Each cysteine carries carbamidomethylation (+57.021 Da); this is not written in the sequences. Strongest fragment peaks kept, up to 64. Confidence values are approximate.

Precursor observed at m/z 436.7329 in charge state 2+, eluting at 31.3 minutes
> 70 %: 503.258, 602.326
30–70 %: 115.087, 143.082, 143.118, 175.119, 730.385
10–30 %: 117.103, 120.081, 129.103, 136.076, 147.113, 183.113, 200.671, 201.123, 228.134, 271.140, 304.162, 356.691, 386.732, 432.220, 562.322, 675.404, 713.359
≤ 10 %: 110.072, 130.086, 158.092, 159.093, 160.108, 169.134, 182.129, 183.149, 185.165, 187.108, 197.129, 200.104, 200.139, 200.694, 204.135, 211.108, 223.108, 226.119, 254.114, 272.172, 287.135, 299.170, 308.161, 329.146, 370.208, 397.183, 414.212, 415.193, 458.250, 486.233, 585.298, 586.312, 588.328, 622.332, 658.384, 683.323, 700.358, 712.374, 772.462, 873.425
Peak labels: 115.09 a1 | 143.08 b1 | 158.09 y1-NH3 | 175.12 y1 | 200.10 internal AQ | 200.14 internal QV-CO | 228.13 internal QV | 254.11 b2-NH3 | 271.14 b2 | 287.14 y2-NH3 | 299.17 internal QVA | 304.16 y2 | 329.15 internal AQE | 356.69 y6-H2O++ | 370.21 b3 | 414.21 y3-H2O | 415.19 y3-NH3 | 432.22 y3 | 486.23 y4-NH3 | 503.26 y4 | 585.30 y5-NH3 | 602.33 y5 | 712.37 y6-H2O | 713.36 y6-NH3 | 730.39 y6
Call: [+43.0058]-VQVAQER (85%)
Formula: C35H61N13O13 | Calculated monoisotopic mass: 871.4512 Da | Error: +0.1 ppm | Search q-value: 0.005 | Observed mass: 871.451 Da | Order not shown by the fragments: none

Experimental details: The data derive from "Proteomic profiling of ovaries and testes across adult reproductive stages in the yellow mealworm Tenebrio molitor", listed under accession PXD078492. Organism: Tenebrio molitor. Experimental condition: material: ovary; time: 1 days post-eclosion. Peptides were produced with trypsin as the protease. MS instrument: Q Exactive HF | fragmentation: HCD.